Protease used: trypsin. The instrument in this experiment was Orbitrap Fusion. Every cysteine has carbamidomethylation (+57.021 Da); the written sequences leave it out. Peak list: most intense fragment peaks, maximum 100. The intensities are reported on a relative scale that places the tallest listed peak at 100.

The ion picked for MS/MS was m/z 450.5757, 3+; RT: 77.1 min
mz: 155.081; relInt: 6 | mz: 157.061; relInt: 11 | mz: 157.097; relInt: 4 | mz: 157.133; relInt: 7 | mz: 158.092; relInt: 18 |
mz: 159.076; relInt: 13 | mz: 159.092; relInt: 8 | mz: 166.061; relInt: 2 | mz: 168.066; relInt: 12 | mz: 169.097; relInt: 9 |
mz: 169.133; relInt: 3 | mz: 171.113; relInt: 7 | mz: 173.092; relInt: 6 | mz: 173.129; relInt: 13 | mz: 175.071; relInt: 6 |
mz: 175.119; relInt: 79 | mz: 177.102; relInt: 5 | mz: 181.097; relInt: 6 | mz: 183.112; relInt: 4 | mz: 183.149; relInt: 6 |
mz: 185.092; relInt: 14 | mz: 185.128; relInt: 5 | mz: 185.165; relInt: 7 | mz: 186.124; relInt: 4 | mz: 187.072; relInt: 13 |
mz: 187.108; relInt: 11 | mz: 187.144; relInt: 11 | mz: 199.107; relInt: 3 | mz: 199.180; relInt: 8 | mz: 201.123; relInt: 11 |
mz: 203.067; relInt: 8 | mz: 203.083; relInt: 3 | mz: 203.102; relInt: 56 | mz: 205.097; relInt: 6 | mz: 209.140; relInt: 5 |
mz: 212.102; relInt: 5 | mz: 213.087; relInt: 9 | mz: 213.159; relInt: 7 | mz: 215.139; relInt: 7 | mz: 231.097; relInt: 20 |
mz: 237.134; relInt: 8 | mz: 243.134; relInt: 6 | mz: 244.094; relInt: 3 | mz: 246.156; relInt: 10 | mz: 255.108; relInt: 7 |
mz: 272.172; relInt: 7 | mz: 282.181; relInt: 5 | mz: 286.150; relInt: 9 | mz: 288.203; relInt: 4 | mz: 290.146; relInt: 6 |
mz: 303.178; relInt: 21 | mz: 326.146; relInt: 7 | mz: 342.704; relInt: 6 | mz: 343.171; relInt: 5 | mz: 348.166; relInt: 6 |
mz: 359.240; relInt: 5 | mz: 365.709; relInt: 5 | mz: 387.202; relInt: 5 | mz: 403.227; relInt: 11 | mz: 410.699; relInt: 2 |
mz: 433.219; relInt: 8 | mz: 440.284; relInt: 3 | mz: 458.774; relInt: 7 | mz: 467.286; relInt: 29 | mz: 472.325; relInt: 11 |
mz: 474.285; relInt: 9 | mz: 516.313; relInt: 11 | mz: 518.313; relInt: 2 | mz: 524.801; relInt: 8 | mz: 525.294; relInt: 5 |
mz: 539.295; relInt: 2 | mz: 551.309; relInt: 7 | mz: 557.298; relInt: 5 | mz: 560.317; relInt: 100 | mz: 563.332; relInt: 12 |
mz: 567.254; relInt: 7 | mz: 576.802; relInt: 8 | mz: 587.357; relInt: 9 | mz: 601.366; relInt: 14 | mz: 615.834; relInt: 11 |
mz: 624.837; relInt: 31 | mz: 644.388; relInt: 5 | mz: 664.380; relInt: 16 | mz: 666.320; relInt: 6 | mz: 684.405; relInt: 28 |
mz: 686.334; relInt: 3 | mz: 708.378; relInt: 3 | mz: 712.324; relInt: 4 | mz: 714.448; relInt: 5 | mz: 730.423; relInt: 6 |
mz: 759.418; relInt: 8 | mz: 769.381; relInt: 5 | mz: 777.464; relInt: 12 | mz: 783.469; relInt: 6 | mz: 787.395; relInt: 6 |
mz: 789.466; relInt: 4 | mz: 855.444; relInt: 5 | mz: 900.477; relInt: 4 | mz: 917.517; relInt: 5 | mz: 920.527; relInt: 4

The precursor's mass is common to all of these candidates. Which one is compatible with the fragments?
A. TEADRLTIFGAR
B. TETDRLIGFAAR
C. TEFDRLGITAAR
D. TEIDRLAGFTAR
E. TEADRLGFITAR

A, peptide TEADRLTIFGAR. Series b and y, matched ions: 13 for A, 5 for B, 5 for C, 5 for D and 10 for E.

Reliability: 99%
Assignments:
| m/z | ion |
|---|---|
| 158.09 | y1-NH3+ |
| 159.08 | internal AD-CO |
| 175.12 | y1+ |
| 177.10 | internal FG-CO |
| 187.07 | internal AD |
| 187.14 | internal LT-CO |
| 203.10 | a2+ |
| 205.10 | internal FG |
| 213.09 | b2-H2O+ |
| 215.14 | internal LT |
| 231.10 | b2+ |
| 246.16 | y2+ |
| 286.15 | y3-NH3+ |
| 303.18 | y3+ |
| 343.17 | internal ADR |
| 433.22 | y4-NH3+ |
| 458.77 | y8-NH3++ |
| 467.29 | y8++ |
| 524.80 | y9++ |
| 551.31 | y10-H2O++ |
| 560.32 | y10++ |
| 563.33 | y5+ |
| 615.83 | y11-H2O++ |
| 624.84 | y11++ |
| 664.38 | y6+ |
| 769.38 | b7-H2O+ |
| 777.46 | y7+ |
| 787.40 | b7+ |
| 900.48 | b8+ |